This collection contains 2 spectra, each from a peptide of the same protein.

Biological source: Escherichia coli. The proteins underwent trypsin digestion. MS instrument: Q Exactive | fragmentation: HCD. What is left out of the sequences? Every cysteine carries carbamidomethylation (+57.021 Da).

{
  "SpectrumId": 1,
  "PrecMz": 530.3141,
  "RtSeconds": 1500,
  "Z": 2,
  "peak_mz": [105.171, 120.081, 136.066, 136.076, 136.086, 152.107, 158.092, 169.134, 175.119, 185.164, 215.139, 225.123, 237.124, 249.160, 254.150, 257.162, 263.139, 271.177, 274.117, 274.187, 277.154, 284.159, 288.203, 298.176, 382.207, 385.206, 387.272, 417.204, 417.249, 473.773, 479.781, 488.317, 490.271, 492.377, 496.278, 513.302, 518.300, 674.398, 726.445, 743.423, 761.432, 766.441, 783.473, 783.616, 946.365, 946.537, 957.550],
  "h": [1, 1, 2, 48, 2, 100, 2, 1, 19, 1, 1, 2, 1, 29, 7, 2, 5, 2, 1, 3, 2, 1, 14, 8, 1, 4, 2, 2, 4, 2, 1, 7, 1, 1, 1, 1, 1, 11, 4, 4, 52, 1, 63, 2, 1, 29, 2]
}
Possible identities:
1) IYGK[Crotonyl]LELR (90%)
Peak labels:
| m/z | ion |
|---|---|
| 175.12 | y1 |
| 288.20 | y2 |
| 417.25 | y3 |
| 726.45 | y5 |
| 783.47 | y6 |
| 946.54 | y7 |
| 473.77 | y7++ |
| 277.15 | b2 |
| 158.09 | y1-NH3 |
| 271.18 | y2-NH3 |
| 513.30 | y4-NH3 |
| 766.44 | y6-NH3 |
| 249.16 | a2 |
| 254.15 | GK[Crotonyl] internal |
| 496.28 | GK[Crotonyl]LE internal |
| 136.08 | Imm-Y |

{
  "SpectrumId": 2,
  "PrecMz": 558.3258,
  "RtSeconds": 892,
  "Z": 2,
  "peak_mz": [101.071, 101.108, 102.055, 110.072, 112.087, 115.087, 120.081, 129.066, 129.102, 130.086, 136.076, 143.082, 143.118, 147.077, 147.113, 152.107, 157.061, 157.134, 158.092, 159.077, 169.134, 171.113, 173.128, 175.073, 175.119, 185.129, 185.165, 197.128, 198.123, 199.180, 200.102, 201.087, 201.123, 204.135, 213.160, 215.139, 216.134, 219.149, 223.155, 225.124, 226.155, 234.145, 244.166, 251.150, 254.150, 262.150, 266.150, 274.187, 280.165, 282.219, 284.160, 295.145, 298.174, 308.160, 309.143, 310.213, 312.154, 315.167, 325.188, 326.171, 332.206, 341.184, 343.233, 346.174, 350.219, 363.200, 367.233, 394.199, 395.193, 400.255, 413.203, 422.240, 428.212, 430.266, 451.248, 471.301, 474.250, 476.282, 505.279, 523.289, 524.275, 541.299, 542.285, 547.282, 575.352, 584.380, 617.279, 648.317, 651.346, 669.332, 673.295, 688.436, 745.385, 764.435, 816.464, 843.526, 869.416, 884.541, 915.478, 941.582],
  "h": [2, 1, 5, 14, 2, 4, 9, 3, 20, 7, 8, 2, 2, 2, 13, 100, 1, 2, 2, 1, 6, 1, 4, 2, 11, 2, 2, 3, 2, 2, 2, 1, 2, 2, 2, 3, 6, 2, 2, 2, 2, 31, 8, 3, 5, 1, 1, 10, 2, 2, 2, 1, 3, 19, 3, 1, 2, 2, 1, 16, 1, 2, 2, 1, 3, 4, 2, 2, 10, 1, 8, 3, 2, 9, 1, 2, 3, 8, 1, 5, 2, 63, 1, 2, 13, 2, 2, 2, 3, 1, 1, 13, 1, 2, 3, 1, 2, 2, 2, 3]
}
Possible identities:
1) SSGK[Crotonyl]LVITSR (90%)
Peak labels:
| m/z | ion |
|---|---|
| 175.12 | y1 |
| 262.15 | y2 |
| 363.20 | y3 |
| 476.28 | y4 |
| 575.35 | y5 |
| 688.44 | y6 |
| 884.54 | y7 |
| 941.58 | y8 |
| 471.30 | y8++ |
| 175.07 | b2 |
| 428.21 | b4 |
| 541.30 | b5 |
| 158.09 | y1-NH3 |
| 346.17 | y3-NH3 |
| 157.06 | b2-H2O |
| 523.29 | b5-H2O |
| 524.28 | b5-NH3 |
| 147.08 | a2 |
| 341.18 | SGK[Crotonyl] internal |
| 367.23 | GK[Crotonyl]L internal |
| 112.09 | Imm-R-NH3 |

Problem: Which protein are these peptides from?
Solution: DNA-directed RNA polymerase subunit beta' (rpoC, P0A8T8).

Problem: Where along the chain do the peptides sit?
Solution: IYGKLELR (381-388), SSGKLVITSR (969-978).

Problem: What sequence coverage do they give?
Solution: Residue count: 18 covered of 1407 total (1%).